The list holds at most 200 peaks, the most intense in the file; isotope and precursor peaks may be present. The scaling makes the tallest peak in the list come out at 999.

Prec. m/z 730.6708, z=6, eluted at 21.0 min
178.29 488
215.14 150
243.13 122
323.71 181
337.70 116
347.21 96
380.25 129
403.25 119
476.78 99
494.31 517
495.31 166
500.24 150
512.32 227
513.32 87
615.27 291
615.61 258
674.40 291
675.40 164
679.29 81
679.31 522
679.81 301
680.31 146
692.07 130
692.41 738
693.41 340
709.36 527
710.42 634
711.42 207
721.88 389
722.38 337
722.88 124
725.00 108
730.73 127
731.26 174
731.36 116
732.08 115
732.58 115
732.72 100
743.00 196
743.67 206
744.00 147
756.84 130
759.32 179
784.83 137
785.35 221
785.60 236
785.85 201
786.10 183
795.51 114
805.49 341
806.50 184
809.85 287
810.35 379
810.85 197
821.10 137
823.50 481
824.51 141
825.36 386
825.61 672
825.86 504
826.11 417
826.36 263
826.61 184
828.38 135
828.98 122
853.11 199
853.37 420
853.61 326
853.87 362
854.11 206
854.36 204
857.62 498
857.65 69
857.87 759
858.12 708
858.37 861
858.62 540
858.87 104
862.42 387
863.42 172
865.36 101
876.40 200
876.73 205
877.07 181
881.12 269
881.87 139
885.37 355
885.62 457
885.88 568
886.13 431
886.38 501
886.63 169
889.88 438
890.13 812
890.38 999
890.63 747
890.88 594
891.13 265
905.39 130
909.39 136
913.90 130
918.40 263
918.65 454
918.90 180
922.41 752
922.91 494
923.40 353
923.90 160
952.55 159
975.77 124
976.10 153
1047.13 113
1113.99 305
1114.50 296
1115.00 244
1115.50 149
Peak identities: y8+ = 862.42, y9++ +H = 500.24, y12++ +PTC[Carbamidomethyl] = 679.31, y13++ +C[Carbamidomethyl] = 759.32, y14++ +T = 809.85, y16++ +PQ = 922.41, y16+++ = 615.27, y20++ = 1113.99, y20+++ = 743.00, y23+++ +GAK = 828.38, y25+++ +GS = 876.40, b2+ +EI = 243.13, b4+ +RI = 512.32, b6+ +PT = 710.42, b7+ +L = 823.50, b8+ +E = 952.55, b8++ = 476.78, y15-NH3++ = 865.36, y16-NH3++ = 913.90, b4-H2O+ = 494.31, b6-H2O+ = 692.41, b7-H2O+ = 805.49, b7-H2O++ = 403.25, a2+ = 215.14, a7+ = 795.51, b4-H2O+ isotope = 495.31, b4+ isotope = 513.32, y16+++ isotope = 615.61, y12++ isotope = 679.81, y12++ 2nd isotope = 680.31, b6-H2O+ isotope = 693.41, b6+ isotope = 711.42, b7-H2O+ isotope = 806.50, y14++ isotope = 810.35, y14++ 2nd isotope = 810.85, b7+ isotope = 824.51, y8+ isotope = 863.42, y25+++ isotope = 876.73, y25+++ 2nd isotope = 877.07, y16++ isotope = 922.91, y16++ 2nd isotope = 923.40, y16++ 3rd isotope = 923.90, y20++ isotope = 1114.50, y20++ 2nd isotope = 1115.00, y20++ 3rd isotope = 1115.50
What it could be:
1. EIRIPTLEEC[Carbamidomethyl]DVC[Carbamidomethyl]HGSGAKPGTQPQTC[Carbamidomethyl]PTC[Carbamidomethyl]HGSGQVQMR	90%
PTMs: carbamidomethylation on C10, carbamidomethylation on C13, carbamidomethylation on C27 and carbamidomethylation on C30
Elemental formula: C177H288N58O62S5
Calculated monoisotopic mass: 4377.9770 Da
Error: +1.0 ppm
Bond coverage: 14 of 38
Neutral mass: 4377.981 Da

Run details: Sample origin: Escherichia coli. Conditions of this sample: run type: fraction series; strain: K12; material: affinity pull-down eluate from cell lysate; genotype: SPA-tagged yacL; treatment: anti-FLAG pull-down, bait YacL; extract: sulfo-SDA crosslinked tryptic peptides, peptide size exclusion fraction; fraction: SEC fraction 05. The protein sample was treated with trypsin for digestion. Measurements were performed with Orbitrap Fusion Lumos as the instrument.